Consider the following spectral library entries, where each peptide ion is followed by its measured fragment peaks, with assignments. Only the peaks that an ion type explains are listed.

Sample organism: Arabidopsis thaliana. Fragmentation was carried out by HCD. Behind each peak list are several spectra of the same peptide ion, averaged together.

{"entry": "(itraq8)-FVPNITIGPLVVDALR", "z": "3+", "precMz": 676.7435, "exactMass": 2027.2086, "peakList": [[155.081,26,"internal-GP"],[175.118,56,"y1"],[183.149,34,"internal-PL-CO"],[211.144,22,"internal-PL"],[212.102,36,"internal-PN"],[268.165,16,"internal-IGP"],[359.238,39,"y3"],[452.276,100,"b1"],[523.349,17,"a2"],[551.345,99,"b2"],[672.400,15,"y6"],[762.441,36,"b4"],[882.534,20,"y8"],[939.567,35,"y9"]]}
Probability correct: 0.99